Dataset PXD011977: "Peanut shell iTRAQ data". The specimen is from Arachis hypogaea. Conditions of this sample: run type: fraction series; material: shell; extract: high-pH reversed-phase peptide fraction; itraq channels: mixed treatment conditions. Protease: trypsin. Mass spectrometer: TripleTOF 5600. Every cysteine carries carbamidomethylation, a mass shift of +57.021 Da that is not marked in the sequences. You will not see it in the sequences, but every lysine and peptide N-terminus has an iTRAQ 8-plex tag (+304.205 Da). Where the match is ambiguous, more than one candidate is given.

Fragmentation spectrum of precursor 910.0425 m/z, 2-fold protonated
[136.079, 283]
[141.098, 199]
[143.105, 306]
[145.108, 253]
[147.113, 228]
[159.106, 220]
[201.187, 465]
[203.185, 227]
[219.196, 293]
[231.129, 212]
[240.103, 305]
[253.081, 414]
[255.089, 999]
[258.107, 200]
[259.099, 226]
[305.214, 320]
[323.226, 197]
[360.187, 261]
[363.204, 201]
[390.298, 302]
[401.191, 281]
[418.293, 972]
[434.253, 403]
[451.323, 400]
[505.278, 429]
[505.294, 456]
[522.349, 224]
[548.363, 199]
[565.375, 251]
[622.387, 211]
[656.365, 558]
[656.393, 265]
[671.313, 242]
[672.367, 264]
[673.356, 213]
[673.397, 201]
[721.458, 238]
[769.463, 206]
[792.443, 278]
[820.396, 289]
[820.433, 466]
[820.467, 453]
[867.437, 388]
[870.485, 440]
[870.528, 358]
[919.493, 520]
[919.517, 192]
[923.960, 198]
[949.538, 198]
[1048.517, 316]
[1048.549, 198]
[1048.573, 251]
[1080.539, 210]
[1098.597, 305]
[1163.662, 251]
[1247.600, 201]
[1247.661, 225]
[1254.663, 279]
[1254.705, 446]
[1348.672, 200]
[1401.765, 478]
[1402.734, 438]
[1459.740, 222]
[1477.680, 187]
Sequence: LFGVLDTLPPVSTR [99%]
Modifications: only the fixed ones
Chemical formula: C77[13C]7H139N20[15N]O23
Matched intensity: 22%
Bond coverage: 7 of 13
Protein's organism: Arachis hypogaea
Fragment matches: b1 418.293 | y6 656.365 | y13 1401.765 | y12 1254.705 | whole tag 305.214 | y10 1098.597 | a1 390.298 | b2 565.375 | b4 721.458 | b3 622.387 | y7 769.463 | y3 363.204